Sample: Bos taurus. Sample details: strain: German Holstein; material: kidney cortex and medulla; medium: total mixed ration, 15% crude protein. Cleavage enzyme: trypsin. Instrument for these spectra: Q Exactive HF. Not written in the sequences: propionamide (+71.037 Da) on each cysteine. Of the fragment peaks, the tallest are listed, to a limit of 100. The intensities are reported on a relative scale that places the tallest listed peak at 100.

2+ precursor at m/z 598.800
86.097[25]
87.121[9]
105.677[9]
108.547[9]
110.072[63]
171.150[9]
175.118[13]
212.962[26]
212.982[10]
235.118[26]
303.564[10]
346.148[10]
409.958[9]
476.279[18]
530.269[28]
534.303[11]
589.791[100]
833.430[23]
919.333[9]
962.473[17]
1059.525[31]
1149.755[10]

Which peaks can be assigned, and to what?
m/z 175.118: y1
m/z 476.279: y4
m/z 833.430: y7
m/z 962.473: y8
m/z 1059.525: y9
m/z 530.269: y9++
m/z 235.118: b2
m/z 346.148: b3-H2O
m/z 589.791: precursor-H2O++
m/z 86.097: imm L/I
m/z 110.072: imm H

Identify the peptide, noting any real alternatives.
1) HPELEDSTLR, secure